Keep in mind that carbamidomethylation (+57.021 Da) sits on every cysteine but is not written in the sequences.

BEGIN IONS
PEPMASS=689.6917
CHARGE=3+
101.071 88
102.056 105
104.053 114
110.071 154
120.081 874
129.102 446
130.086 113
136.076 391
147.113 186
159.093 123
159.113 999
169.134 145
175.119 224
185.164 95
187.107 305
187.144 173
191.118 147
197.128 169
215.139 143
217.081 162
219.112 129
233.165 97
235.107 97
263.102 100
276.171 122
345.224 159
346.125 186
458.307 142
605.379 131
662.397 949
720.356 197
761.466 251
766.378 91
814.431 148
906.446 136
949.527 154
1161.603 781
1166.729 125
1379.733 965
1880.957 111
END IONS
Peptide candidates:
1. SVSEEFKVPDGMVGFIIGR (0.99)
Mods: none
Chemical formula: C93H147N23O28S
Theoretical neutral mass: 2066.0507 Da
Precursor error: +1.3 ppm
Share of listed intensity explained: 59%
Backbone bonds with an ion: 9 of 18
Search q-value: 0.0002
From protein: Far upstream element-binding protein 1 isoform X1 (fubp1, A0AB32TXQ2)
Position in protein: 89-107
Protein's organism: Danio rerio
Observed mass: 2066.053 Da
Stretches of unproven order: S1-V2, S3-V8, P9-D10, G11-M12, I17-G18
Assignments:
102.056,imm E
104.053,imm M
120.081,imm F
159.113,a(2)+
169.134,internal VP-CO
175.119,y(1)+
187.107,b(2)+
197.128,internal VP
217.081,internal SE
276.171,internal FK
345.224,y(3)+
346.125,internal SEE
458.307,y(4)+
605.379,y(5)+
662.397,y(6)+
761.466,y(7)+
949.527,y(9)+
1161.603,y(11)+
1880.957,y(17)+

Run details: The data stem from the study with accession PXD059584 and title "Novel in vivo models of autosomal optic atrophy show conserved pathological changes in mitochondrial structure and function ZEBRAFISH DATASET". Sample source (organism): Danio rerio. Conditions of this sample: material: larval heads. Proteolytic enzyme: trypsin. The experiment used Q Exactive as its mass spectrometer. The software merged each recognised isotope cluster into one peak at charge 1.